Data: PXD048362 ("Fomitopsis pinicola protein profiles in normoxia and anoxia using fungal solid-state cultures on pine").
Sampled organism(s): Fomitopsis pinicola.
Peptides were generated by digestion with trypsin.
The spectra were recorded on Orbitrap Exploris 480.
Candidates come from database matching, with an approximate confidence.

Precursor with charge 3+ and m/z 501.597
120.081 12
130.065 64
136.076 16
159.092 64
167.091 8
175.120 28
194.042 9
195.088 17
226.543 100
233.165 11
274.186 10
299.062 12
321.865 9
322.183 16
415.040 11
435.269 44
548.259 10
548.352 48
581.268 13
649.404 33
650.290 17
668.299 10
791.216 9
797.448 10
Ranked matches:
- GHTDLGSWTLLFR (firm)
Modifications: none | Intensity explained: 53% | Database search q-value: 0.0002 | Observed mass: 1501.769 Da
Matched peaks: 120.081 -> imm. F | 159.092 -> imm. W | 167.091 -> a2 | 175.120 -> y1 | 195.088 -> b2 | 322.183 -> y2 | 435.269 -> y3 | 548.352 -> y4 | 581.268 -> b6 | 649.404 -> y5 | 650.290 -> b7-H2O | 668.299 -> b7